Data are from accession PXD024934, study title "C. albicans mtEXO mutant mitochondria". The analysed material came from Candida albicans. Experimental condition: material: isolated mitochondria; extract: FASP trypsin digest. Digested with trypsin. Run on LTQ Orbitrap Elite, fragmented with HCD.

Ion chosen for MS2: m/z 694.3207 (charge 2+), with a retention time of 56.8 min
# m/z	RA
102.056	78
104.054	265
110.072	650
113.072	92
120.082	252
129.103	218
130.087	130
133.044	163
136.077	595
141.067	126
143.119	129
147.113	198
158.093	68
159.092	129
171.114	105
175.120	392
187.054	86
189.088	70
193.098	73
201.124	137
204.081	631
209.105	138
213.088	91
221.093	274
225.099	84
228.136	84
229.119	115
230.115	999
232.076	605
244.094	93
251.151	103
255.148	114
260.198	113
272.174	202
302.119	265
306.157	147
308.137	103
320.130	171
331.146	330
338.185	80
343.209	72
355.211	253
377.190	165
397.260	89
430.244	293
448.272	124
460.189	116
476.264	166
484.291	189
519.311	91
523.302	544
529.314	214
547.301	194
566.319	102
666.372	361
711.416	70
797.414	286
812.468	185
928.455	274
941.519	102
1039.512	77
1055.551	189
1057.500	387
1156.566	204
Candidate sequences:
- C(cam)AVEMMHVSAPR	0.99
Mods: carbamidomethylation on C1
Formula: C56H94N18O17S3
Theoretical neutral mass: 1386.6206 Da
Backbone bonds with an ion: 10 of 11
Taxon: Candida albicans
Fragment annotation: y1 = 175.12 | y2 = 272.17 | y3 = 343.21 | y4 = 430.24 | y5 = 529.31 | y6 = 666.37 | y7 = 797.41 | y8 = 928.46 | y9 = 1057.50 | y10 = 1156.57 | b2 = 232.08 | b3 = 331.15 | b4 = 460.19 | y1-17 = 158.09 | y2-17 = 255.15 | a1 = 133.04 | a2 = 204.08 | AV-28 internal = 143.12 | AV internal = 171.11 | VE-28 internal = 201.12 | VE internal = 229.12 | imm. E = 102.06 | imm. M = 104.05 | imm. H = 110.07